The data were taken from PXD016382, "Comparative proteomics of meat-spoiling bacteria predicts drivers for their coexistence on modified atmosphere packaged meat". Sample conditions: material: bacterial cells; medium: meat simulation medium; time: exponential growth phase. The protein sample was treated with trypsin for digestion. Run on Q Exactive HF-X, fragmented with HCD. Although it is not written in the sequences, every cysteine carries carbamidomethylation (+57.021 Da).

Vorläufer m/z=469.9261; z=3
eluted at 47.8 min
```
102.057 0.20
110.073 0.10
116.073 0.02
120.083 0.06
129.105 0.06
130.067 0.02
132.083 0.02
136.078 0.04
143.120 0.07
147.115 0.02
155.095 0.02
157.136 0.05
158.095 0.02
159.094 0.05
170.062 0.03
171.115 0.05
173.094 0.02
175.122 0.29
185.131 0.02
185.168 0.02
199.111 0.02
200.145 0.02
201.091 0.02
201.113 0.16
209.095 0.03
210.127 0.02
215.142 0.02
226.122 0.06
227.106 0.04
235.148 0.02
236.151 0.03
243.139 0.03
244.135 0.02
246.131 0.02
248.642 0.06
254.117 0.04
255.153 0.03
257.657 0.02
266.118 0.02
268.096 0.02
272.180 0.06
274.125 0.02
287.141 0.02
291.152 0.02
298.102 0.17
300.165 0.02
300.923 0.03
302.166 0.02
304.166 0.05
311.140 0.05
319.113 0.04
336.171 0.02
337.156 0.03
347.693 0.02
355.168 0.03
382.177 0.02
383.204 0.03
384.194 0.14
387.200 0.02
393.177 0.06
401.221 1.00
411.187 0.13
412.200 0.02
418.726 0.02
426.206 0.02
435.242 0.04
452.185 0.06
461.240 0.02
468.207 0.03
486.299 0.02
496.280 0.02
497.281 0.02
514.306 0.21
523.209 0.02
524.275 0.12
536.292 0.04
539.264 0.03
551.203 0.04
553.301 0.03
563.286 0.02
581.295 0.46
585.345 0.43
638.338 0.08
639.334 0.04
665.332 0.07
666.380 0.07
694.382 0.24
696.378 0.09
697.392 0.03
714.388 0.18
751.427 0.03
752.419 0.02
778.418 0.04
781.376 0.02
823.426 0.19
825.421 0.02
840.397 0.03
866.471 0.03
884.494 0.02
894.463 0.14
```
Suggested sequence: HCLIGLEALPER
Match confidence: 0.99
Modified residues: only the fixed ones
Molecular formula: C61H102N18O18S
Share of listed intensity explained: 73%
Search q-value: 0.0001
Organism: Brochothrix thermosphacta
Residues whose order the peaks leave open: H1-C2
Peak assignments:
| m/z | ion |
|---|---|
| 401.22 | y3 |
| 581.30 | b5 |
| 585.35 | y5 |
| 175.12 | y1 |
| 694.38 | b6 |
| 514.31 | y4 |
| 102.06 | E immonium |
| 823.43 | b7 |
| 714.39 | y6 |
| 298.10 | b2 |
| 201.11 | y3^2 |
| 384.19 | y3-17 |
| 894.46 | b8 |
| 411.19 | b3 |
| 524.28 | b4 |
| 110.07 | H immonium |
| 696.38 | y6-18 |
| 143.12 | int IG-28 |
| 393.18 | b3-18 |
| 171.12 | int IG |
| 304.17 | y2 |
| 157.14 | int AL-28 |
| 227.11 | int PE |
| 243.14 | int LE |
| 553.30 | a5 |
| 209.10 | int PE-18 |
| 866.47 | a8 |
| 215.14 | int LE-28 |
| 257.66 | y4^2 |
| 347.69 | b6^2 |
| 291.15 | b5^2 |
| 199.11 | int PE-28 |
| 497.28 | y4-17 |
| 496.28 | a4 |
| 274.13 | int CL |
| 884.49 | y8 |
| 201.09 | int EA |
| 173.09 | int EA-28 |
| 563.29 | b5-18 |
| 185.13 | int AL |
| 158.10 | y1-17 |
| 287.14 | y2-17 |
| 246.13 | int CL-28 |